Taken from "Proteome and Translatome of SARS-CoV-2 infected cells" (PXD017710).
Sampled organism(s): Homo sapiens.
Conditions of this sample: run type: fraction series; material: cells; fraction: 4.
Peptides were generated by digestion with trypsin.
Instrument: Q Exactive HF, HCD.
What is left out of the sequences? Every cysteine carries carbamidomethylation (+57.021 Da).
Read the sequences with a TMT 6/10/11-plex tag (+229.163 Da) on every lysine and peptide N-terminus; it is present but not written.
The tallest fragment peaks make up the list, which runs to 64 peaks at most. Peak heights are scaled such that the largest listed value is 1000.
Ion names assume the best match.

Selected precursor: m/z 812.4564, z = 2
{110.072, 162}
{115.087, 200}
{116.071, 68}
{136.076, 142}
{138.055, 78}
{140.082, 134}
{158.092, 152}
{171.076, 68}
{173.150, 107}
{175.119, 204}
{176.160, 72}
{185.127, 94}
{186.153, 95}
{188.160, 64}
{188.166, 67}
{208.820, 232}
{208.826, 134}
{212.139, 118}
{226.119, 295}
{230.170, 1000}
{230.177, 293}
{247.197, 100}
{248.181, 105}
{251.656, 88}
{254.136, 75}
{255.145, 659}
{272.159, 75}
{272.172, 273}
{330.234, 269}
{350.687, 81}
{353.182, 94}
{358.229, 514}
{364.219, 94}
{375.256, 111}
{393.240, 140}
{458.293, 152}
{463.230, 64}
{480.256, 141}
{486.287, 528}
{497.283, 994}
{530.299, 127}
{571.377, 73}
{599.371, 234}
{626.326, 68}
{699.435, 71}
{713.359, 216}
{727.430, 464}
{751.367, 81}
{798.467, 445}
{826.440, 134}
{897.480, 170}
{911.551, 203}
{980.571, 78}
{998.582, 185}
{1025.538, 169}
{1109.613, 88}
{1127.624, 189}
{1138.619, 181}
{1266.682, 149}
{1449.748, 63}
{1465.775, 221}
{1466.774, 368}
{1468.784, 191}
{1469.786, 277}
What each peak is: [(175.119, "y1 +R"), (272.172, "y2 +P"), (497.283, "y4 +PQ"), (626.326, "y5 +E"), (713.359, "y6 +S"), (826.440, "y7 +L"), (897.480, "y8 +A"), (1025.538, "y9 +Q"), (1138.619, "y10 +L"), (1266.682, "y11 +Q"), (358.229, "b1 +Q"), (486.287, "b2 +Q"), (599.371, "b3 +L"), (727.430, "b4 +Q"), (798.467, "b5 +A"), (911.551, "b6 +L"), (998.582, "b7 +S"), (1127.624, "b8 +E"), (158.092, "y1-NH3"), (255.145, "y2-NH3"), (480.256, "y4-NH3"), (980.571, "b7-H2O"), (1109.613, "b8-H2O"), (330.234, "a1"), (458.293, "a2"), (571.377, "a3"), (699.435, "a4"), (185.127, "internal AL"), (226.119, "internal PQ"), (272.159, "internal ALS"), (230.170, "whole tag")]
Proposed sequence: QQLQALSEPQPR
Probability: 0.99
Other candidates: n/a
Formula: C67[13C]4H119N20[15N]O22; Intensity explained: 66%; Backbone bonds with an ion: 10 of 11; Protein match: Golgi membrane protein 1 (GOLM1, Q8NBJ4); Taxon: Homo sapiens; Measured neutral mass: 1622.898 Da; Order not fixed by the main ion series: P9-Q10